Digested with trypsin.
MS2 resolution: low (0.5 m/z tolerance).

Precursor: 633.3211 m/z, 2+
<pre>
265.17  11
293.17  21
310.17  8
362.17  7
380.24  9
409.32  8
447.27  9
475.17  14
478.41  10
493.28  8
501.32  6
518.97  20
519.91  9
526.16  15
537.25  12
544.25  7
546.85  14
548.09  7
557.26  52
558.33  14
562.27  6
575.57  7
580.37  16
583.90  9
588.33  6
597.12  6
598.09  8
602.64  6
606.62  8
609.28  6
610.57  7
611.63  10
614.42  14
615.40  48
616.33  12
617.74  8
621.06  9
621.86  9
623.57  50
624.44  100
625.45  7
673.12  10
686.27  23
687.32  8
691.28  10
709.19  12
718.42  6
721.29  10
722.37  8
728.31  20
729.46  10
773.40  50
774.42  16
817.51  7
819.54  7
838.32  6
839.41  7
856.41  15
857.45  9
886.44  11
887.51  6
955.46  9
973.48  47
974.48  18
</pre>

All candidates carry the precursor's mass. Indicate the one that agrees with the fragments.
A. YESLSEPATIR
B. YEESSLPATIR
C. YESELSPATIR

Which one? A, YESLSEPATIR. Series b and y, matched ions: 10 for A, 4 for B and 7 for C.

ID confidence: confident
Ion assignments: y5+ at 557.26 | y6+ at 686.27 | y7+ at 773.40 | y8+ at 886.44 | y9+ at 973.48 | b2+ at 293.17 | b3+ at 380.24 | b4+ at 493.28 | b6+ at 709.19 | y9-H2O+ at 955.46 | b3-H2O+ at 362.17 | b4-H2O+ at 475.17 | b5-H2O+ at 562.27 | b6-H2O+ at 691.28 | precursor-H2O++ at 624.44 | y5+ M+1 at 558.33 | y6+ M+1 at 687.32 | y7+ M+1 at 774.42 | y8+ M+1 at 887.51 | y9+ M+1 at 974.48